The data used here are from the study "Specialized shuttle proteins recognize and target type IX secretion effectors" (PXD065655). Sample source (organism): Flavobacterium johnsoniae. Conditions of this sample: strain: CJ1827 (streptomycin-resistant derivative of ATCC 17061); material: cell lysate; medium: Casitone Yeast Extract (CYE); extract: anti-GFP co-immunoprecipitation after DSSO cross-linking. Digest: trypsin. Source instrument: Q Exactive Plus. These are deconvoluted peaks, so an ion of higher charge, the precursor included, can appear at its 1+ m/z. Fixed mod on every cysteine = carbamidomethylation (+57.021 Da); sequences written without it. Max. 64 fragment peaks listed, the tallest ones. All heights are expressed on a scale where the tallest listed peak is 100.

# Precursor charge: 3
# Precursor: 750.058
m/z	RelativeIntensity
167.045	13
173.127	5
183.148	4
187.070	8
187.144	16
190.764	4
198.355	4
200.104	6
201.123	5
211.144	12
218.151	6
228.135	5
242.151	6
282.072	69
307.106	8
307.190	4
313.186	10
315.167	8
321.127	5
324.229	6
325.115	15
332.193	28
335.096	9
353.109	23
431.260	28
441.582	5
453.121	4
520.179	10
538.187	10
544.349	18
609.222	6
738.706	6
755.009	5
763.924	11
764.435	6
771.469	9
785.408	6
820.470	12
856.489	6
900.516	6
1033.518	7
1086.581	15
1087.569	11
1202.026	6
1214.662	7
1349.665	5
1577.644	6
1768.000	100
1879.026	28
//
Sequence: SGDAQGALAQLKDAENLIVNAK plus a sodium ion in place of a proton (+21.982 Da), site not determined
Confidence in the match: 90%
From protein: Tetratricopeptide repeat-containing protein (SAMN05444388_105333, A0A1M5PDG3)
Species: Flavobacterium johnsoniae
Measured neutral mass: 2247.152 Da
Assigned peaks:
* 187.070 = internal DA
* 200.104 = internal AQ
* 201.123 = y(2)-NH3
* 218.151 = y(2)
* 228.135 = internal NL
* 242.151 = internal QL
* 282.072 = b(3)
* 313.186 = internal LAQ
* 315.167 = y(3)-NH3
* 325.115 = a(4)
* 332.193 = y(3)
* 335.096 = b(4)-H2O
* 353.109 = b(4)
* 431.260 = y(4)
* 520.179 = b(6)-H2O
* 538.187 = b(6)
* 544.349 = y(5)
* 609.222 = b(7)
* 763.924 = y(14)^2
* 771.469 = y(7)
* 820.470 = y(15)^2
* 900.516 = y(8)
* 1086.581 = y(10)
* 1214.662 = y(11)
* 1768.000 = y(17)
* 1879.026 = y(18)-NH3